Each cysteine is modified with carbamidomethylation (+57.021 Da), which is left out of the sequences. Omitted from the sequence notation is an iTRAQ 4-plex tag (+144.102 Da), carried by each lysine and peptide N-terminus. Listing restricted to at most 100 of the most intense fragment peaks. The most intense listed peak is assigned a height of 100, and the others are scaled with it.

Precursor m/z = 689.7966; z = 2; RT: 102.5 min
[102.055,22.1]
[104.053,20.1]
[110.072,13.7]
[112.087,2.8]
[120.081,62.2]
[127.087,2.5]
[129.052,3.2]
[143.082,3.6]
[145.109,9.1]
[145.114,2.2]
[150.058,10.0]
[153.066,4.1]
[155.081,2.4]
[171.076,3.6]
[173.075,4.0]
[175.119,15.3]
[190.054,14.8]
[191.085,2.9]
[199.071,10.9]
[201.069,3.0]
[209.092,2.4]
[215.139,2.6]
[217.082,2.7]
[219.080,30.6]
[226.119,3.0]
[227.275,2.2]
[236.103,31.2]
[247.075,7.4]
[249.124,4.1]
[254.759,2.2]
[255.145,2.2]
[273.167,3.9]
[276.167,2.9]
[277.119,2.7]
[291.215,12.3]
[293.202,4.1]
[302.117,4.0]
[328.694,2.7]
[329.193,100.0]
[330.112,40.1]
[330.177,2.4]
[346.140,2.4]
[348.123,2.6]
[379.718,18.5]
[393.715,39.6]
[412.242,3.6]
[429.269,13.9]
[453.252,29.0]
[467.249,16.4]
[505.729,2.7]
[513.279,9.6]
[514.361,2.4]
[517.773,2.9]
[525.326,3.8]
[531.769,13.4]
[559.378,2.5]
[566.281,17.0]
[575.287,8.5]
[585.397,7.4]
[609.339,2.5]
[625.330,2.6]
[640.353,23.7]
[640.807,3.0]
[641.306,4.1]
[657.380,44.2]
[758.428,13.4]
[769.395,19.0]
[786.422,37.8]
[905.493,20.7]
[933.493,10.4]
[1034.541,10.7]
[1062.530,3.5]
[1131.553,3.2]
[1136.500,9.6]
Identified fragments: 150.058: y1 +M | 273.167: b1 +Q | 429.269: b2 +R | 657.380: b4 +ID | 329.193: b4++ | 786.422: b5 +E | 393.715: b5++ | 933.493: b6 +F | 467.249: b6++ | 1062.530: b7 +E | 531.769: b7++ | 219.080: y2-H3PO4 | 348.123: y3-H3PO4 | 412.242: b2-NH3 | 525.326: b3-NH3 | 640.353: b4-NH3 | 769.395: b5-NH3 | 1131.553: b8-H3PO4 | 566.281: b8-H3PO4++ | 514.361: a3 | 758.428: a5 | 905.493: a6 | 1034.541: a7 | 640.807: precursor-H3PO4++ | 249.124: internal EF-CO | 277.119: internal EF | 102.055: Imm-E | 104.053: Imm-M | 112.087: Imm-R-NH3 | 120.081: Imm-F | 145.109: whole tag | 641.306: precursor-H3PO4++ M+1
Match: QRIDEFES[+79.9663]M [99%]
Modified residues: phosphorylation on S8; Elemental formula: C52[13C]3H88N14[15N]O22PS; Precursor error: +2.1 ppm; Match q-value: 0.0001; Residues the ladder does not order: I3-D4

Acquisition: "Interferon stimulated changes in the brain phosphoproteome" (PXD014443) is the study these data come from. The sample under study is from Mus musculus. The sample: material: primary astrocytes; extract: singly phosphorylated peptides; fraction: 2. Digestion of the proteins employed trypsin. Measurements were performed with Q Exactive as the instrument.